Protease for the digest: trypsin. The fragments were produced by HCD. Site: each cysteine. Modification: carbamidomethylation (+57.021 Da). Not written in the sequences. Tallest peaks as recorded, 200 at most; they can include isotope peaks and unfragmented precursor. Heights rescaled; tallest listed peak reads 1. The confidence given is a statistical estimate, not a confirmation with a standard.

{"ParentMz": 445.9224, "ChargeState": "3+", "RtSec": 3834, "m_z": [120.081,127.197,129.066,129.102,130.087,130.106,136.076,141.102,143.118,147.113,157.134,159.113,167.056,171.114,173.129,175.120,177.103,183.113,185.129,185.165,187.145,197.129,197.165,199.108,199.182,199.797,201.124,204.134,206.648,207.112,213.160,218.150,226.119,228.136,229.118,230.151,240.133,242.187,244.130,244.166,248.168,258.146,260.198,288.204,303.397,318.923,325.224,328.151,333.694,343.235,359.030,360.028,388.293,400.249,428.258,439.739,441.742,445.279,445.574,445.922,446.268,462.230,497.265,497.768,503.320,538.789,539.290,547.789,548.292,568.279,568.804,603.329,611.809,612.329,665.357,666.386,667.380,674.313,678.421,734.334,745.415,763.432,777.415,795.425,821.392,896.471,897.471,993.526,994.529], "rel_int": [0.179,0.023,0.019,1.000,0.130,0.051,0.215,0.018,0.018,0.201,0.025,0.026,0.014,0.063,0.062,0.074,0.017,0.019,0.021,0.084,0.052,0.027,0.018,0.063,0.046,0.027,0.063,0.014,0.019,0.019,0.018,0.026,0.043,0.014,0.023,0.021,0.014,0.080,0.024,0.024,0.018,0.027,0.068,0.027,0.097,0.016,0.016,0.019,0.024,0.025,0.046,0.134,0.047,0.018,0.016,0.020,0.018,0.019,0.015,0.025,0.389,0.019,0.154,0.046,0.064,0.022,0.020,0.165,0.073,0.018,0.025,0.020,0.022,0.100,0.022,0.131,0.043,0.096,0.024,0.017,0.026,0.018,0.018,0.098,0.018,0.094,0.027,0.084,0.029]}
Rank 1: unidentified